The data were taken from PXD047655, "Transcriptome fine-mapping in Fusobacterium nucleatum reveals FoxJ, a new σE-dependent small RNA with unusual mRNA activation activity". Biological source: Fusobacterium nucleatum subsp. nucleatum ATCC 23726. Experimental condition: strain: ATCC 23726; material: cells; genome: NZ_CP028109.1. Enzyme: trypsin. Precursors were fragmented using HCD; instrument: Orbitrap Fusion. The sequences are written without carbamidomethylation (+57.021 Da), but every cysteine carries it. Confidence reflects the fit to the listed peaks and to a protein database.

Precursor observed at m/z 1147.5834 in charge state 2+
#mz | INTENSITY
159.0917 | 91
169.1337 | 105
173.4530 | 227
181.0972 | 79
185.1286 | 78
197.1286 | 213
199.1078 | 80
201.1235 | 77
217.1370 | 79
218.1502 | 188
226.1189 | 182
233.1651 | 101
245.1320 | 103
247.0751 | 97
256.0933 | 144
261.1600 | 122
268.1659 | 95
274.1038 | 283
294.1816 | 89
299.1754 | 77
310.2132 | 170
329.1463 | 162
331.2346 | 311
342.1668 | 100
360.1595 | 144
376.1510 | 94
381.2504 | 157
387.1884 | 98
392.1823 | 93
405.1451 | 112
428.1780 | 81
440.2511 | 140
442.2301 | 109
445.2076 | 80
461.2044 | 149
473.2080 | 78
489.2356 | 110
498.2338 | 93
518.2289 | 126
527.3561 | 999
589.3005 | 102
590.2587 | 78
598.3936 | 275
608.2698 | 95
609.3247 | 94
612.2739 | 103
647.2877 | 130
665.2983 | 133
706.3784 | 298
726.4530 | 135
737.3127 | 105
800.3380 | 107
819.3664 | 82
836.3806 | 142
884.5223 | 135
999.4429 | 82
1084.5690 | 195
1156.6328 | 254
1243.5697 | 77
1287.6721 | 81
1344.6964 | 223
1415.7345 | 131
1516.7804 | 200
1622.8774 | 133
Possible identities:
- GTDMLFITAGMGGGTGTGAAPVIAK (firm, 99%)
PTMs: none
Elemental formula: C99H164N26O32S2
Theoretical neutral mass: 2293.1446 Da
Error: +3.3 ppm
Intensity explained: 60%
Backbone bonds with an ion: 15 of 24
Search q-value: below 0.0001
Protein's organism: Fusobacterium nucleatum
Observed mass: 2293.152 Da
Order taken from the database: G1-D3, G12-T15, G16-T17, G18-A19, P21-V22, A24-K25
Peaks accounted for: 169.1337 (PV-CO internal), 185.1286 (IA internal), 197.1286 (PV internal), 201.1235 (y2-NH3), 217.1370 (ML-CO internal), 218.1502 (y2), 233.1651 (LF-CO internal), 245.1320 (ML internal), 247.0751 (DM internal), 256.0933 (b3-H2O), 261.1600 (LF internal), 268.1659 (APV internal), 274.1038 (b3), 310.2132 (PVI internal), 331.2346 (y3), 360.1595 (DML internal), 381.2504 (APVI internal), 405.1451 (b4), 461.2044 (TDML internal), 518.2289 (b5), 527.3561 (y5), 598.3936 (y6), 647.2877 (b6-H2O), 665.2983 (b6), 726.4530 (y8), 884.5223 (y10), 1156.6328 (y14), 1287.6721 (y15), 1344.6964 (y16), 1415.7345 (y17), 1516.7804 (y18)